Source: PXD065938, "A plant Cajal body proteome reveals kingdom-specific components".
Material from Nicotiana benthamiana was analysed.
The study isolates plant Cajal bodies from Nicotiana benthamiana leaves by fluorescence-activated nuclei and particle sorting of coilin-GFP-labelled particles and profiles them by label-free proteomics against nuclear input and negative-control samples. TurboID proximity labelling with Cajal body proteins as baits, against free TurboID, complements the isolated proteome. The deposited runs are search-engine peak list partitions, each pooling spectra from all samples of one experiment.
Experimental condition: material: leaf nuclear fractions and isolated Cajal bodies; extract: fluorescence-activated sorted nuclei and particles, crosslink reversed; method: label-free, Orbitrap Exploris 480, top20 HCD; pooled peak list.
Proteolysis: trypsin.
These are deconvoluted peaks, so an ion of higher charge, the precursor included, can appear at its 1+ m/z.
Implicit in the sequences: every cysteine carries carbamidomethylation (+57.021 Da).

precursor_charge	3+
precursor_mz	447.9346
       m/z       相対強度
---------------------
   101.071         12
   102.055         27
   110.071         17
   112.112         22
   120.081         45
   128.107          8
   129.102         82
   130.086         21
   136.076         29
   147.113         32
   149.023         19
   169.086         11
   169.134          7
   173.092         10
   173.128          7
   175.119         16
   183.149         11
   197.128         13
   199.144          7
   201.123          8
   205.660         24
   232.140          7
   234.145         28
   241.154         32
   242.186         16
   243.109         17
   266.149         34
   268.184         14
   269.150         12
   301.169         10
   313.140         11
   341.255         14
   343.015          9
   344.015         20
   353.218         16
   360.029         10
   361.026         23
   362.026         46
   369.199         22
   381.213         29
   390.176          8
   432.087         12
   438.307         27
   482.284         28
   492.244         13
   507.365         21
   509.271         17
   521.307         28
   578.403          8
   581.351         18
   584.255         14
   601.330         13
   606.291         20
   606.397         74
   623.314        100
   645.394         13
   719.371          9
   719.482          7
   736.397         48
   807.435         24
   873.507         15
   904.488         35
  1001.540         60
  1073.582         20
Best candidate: LKVPPALNQFSK
Confidence: 99%
Also possible: none close
Share of listed intensity explained: 57%; Bond coverage: 10 of 11; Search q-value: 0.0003; Observed mass: 1340.782 Da
Peak identities:
623.314  y5
129.102  y1-H2O
606.397  b6
1001.540  y9
736.397  y6
120.081  F immonium
904.488  y8
266.149  int. PPA
147.113  y1
381.213  y3
234.145  y2
438.307  b4
807.435  y7
130.086  y1-NH3
606.291  y5-NH3
243.109  int. NQ
509.271  y4
242.186  b2
341.255  b3
268.184  b5^2
197.128  int. VP
492.244  y4-NH3
101.071  Q immonium
719.371  y6-NH3
390.176  int. NQF
578.403  a6
719.482  b7
169.134  int. VP-CO